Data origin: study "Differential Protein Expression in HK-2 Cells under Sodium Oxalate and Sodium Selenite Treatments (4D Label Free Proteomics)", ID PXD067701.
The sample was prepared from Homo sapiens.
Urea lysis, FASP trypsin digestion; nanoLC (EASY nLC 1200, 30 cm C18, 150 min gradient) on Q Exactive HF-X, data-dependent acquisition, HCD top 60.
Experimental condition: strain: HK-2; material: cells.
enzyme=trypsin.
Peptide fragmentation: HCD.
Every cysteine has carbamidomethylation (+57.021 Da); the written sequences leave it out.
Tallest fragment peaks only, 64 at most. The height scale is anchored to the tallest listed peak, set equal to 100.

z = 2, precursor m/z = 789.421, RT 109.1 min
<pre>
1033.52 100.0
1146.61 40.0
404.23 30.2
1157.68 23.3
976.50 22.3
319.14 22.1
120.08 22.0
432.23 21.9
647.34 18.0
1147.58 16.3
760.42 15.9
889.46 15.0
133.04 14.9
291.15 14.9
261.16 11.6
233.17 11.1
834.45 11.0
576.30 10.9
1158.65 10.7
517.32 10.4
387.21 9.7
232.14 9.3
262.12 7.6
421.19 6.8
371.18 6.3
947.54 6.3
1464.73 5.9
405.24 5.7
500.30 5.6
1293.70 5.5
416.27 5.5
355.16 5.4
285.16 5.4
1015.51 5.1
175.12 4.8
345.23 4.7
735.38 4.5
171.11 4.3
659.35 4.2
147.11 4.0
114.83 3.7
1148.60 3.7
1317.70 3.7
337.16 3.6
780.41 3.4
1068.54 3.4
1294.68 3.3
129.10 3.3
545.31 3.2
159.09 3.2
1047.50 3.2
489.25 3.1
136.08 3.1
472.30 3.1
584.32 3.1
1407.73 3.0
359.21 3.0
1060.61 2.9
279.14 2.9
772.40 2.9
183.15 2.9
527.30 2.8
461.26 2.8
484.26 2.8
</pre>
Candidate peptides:
1) IGGGFLGSELACALGR (prob. 99%)
Calculated mass: 1576.8032 Da
Source protein: Apoptosis-inducing factor 1, mitochondrial (AIFM1, O95831)
Protein's organism: Homo sapiens
Neutral mass: 1576.827 Da
Termini: one end was not made by the enzyme
Matched peaks:
<pre>
1033.52 100.0 (y10)
1146.61 40.0 (y11)
404.23 30.2 (a5)
1157.68 23.3 (unknown)
976.50 22.3 (y9)
319.14 22.1 (int. GGGF)
120.08 22.0 (Imm-F)
432.23 21.9 (b5)
647.34 18.0 (y6)
1147.58 16.3 (unknown)
760.42 15.9 (y7)
889.46 15.0 (y8)
133.04 14.9 (Imm-C(cam))
291.15 14.9 (unknown)
261.16 11.6 (int. FL)
233.17 11.1 (int. FL-CO)
834.45 11.0 (unknown)
576.30 10.9 (y5)
1158.65 10.7 (unknown)
517.32 10.4 (unknown)
387.21 9.7 (unknown)
232.14 9.3 (y2)
262.12 7.6 (int. GGF)
421.19 6.8 (unknown)
371.18 6.3 (unknown)
947.54 6.3 (unknown)
1464.73 5.9 (y15)
405.24 5.7 (unknown)
500.30 5.6 (unknown)
1293.70 5.5 (unknown)
416.27 5.5 (y4)
355.16 5.4 (unknown)
285.16 5.4 (b4)
1015.51 5.1 (y10-H2O)
175.12 4.8 (y1)
345.23 4.7 (unknown)
735.38 4.5 (unknown)
171.11 4.3 (b2)
659.35 4.2 (unknown)
147.11 4.0 (unknown)
114.83 3.7 (unknown)
1148.60 3.7 (unknown)
1317.70 3.7 (unknown)
337.16 3.6 (unknown)
780.41 3.4 (p-H2O++)
1068.54 3.4 (unknown)
1294.68 3.3 (unknown)
129.10 3.3 (unknown)
545.31 3.2 (b6)
159.09 3.2 (unknown)
1047.50 3.2 (unknown)
489.25 3.1 (unknown)
136.08 3.1 (unknown)
472.30 3.1 (unknown)
584.32 3.1 (b7-H2O)
1407.73 3.0 (y14)
359.21 3.0 (unknown)
1060.61 2.9 (unknown)
279.14 2.9 (unknown)
772.40 2.9 (unknown)
183.15 2.9 (unknown)
527.30 2.8 (b6-H2O)
461.26 2.8 (unknown)
484.26 2.8 (unknown)
</pre>